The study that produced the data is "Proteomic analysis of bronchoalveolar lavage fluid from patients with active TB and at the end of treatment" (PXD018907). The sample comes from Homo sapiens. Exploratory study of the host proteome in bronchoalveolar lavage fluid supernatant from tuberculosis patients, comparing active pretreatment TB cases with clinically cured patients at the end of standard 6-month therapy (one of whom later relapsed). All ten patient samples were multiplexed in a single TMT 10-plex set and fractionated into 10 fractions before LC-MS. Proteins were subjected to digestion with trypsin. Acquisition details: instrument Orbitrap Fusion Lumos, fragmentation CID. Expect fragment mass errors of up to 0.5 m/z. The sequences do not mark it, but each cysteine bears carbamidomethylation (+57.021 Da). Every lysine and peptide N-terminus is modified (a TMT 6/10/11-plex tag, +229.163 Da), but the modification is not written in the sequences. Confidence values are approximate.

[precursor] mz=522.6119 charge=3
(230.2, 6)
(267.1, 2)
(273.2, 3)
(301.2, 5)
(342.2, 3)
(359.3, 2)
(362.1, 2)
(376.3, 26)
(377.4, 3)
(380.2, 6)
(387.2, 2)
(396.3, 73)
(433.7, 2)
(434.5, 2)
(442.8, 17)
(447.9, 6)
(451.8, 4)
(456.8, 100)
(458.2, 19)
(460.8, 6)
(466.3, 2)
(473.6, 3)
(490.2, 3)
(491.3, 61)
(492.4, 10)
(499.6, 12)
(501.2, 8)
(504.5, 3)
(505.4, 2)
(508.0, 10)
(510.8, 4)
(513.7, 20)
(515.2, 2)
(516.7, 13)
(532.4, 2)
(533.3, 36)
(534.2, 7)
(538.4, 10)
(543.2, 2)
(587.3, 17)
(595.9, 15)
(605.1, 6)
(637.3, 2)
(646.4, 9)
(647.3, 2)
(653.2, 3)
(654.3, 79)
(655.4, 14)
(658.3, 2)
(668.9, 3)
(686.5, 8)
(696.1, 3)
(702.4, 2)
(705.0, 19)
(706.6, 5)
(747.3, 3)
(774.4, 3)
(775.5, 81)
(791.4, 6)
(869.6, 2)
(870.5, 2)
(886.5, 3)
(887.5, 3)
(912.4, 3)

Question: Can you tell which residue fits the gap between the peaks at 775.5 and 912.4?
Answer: The two peaks differ by 136.9; this matches histidine (H), residue mass 137.1.

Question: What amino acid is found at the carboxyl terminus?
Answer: Lysine (K)

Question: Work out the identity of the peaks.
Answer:
376.3 y1 +K
491.3 y2 +D
654.3 y3 +Y
791.4 y4 +H
396.3 y4^2
460.8 y5^2 +E
533.3 b3 +TSD
646.4 b4 +L
775.5 b5 +E
912.4 b6 +H
456.8 b6^2
538.4 b7^2 +Y
595.9 b8^2 +D
774.4 y4-NH3
516.7 parent-H2O^3
377.4 y1 isotope
492.4 y2 isotope
534.2 b3 isotope
647.3 b4 isotope
655.4 y3 isotope

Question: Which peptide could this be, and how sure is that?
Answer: TSDLEHYDK
Confidence: confident
Also possible: nothing close

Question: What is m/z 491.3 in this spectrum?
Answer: The peak at m/z 491.3 belongs to y2, i.e. the last 2 residues (DK), charge 1+.

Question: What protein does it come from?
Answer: Nucleobindin-2 (NUCB2, P80303), residues 163 to 171.

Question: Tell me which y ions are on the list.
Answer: y1, y2, y3, y4 and y5.